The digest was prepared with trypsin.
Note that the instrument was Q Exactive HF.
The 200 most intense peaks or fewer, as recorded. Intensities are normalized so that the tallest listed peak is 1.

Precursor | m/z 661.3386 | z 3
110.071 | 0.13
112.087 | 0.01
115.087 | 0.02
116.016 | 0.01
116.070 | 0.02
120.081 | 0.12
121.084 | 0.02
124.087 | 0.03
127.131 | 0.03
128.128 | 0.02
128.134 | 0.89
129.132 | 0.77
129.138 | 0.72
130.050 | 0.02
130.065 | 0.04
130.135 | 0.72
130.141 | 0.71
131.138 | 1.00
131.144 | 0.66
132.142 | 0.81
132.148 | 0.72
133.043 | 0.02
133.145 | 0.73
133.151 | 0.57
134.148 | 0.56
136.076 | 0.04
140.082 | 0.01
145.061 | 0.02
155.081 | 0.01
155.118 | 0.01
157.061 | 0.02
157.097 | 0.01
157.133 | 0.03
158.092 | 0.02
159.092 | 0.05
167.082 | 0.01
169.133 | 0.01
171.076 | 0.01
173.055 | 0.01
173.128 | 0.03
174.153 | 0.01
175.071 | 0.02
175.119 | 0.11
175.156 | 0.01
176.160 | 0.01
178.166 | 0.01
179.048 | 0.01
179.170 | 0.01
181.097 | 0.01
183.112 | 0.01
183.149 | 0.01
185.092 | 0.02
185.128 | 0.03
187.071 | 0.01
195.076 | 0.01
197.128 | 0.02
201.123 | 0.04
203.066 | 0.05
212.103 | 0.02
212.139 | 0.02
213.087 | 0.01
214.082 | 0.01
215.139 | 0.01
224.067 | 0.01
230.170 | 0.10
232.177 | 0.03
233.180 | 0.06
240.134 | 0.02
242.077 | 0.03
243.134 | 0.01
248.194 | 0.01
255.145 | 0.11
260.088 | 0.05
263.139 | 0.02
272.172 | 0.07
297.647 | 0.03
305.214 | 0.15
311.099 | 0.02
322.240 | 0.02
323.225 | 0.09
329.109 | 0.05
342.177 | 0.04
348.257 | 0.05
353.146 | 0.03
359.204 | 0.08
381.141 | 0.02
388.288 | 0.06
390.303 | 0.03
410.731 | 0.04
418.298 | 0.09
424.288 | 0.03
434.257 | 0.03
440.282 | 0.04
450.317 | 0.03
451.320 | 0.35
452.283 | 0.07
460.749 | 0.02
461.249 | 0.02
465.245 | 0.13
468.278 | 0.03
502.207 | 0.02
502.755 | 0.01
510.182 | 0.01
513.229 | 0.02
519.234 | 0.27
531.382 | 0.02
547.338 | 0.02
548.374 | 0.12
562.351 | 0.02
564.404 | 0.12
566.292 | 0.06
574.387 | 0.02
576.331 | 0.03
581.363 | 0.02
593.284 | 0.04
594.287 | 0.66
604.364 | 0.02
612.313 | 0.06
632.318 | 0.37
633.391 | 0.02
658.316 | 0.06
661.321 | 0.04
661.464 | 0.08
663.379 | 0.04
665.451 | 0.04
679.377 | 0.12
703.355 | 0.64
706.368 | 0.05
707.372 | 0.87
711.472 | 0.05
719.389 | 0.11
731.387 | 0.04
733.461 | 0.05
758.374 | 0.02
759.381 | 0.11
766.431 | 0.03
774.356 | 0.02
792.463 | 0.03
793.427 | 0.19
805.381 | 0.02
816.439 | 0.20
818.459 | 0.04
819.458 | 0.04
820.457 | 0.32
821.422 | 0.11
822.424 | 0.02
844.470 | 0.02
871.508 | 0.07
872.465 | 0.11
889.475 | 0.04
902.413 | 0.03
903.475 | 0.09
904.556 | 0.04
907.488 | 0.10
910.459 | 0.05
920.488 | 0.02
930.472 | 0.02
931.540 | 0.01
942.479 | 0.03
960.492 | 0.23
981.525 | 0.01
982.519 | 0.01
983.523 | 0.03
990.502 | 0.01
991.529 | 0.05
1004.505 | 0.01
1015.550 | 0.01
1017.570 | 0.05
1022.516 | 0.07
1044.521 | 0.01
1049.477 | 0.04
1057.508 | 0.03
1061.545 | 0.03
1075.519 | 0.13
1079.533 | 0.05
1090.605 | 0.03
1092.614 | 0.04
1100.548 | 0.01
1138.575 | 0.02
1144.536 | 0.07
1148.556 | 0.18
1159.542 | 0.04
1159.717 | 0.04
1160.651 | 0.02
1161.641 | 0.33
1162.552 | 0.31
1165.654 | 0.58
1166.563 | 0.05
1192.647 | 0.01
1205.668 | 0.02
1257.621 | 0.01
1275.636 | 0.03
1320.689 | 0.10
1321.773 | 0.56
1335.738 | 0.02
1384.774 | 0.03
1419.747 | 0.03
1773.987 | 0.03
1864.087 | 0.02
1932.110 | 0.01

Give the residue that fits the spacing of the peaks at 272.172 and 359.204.
Gap: 87.032 | Match: serine (S) | Residue mass: 87.032

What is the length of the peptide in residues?
Its length is 15 residues.

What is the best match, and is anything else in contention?
[TMTpro]-C[Carbamidomethyl]ELLSDGSLAIC[Carbamidomethyl]SPR (99%)

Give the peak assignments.
  175.119 y1
  272.172 y2
  359.204 y3
  519.234 y4
  632.318 y5
  703.355 y6
  816.439 y7
  903.475 y8
  960.492 y9
  1075.519 y10
  1162.552 y11
  1275.636 y12
  759.381 y14(2+)
  465.245 b1
  594.287 b2
  707.372 b3
  820.457 b4
  907.488 b5
  1022.516 b6
  1079.533 b7
  1166.563 b8
  158.092 y1-NH3
  255.145 y2-NH3
  342.177 y3-NH3
  502.207 y4-NH3
  942.479 y9-H2O
  1057.508 y10-H2O
  1144.536 y11-H2O
  1257.621 y12-H2O
  889.475 b5-H2O
  1004.505 b6-H2O
  1148.556 b8-H2O
  566.292 a2
  679.377 a3
  792.463 a4
  1138.575 a8
  145.061 internal GS
  157.097 internal SP-CO
  157.133 internal LA-CO
  167.082 internal SP-H2O
  173.055 internal DG
  173.128 internal LS-CO
  175.071 internal SD-CO
  183.112 internal LS-H2O
  185.092 internal SP
  185.128 internal LA
  201.123 internal LS
  203.066 internal SD
  215.139 internal EL-CO
  242.077 internal SDG-H2O
  243.134 internal EL
  260.088 internal SDG
  112.087 immonium R-NH3
  133.043 immonium C(cam)
  305.214 cleaved tag
  127.131 tag reporter
  128.128 tag reporter
  128.134 tag reporter
  129.132 tag reporter
  129.138 tag reporter
  130.135 tag reporter
  130.141 tag reporter
  131.138 tag reporter
  131.144 tag reporter
  132.142 tag reporter
  132.148 tag reporter
  133.145 tag reporter
  133.151 tag reporter
  134.148 tag reporter

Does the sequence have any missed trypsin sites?
No, none.

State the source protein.
Acylamino-acid-releasing enzyme (Apeh, P13676), residues 292 to 306.

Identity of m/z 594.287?
Identity of m/z 594.287: b2 - the first 2 residues (CE), charge 1+.

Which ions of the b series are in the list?
b1, b2, b3, b4, b5, b6, b7 and b8.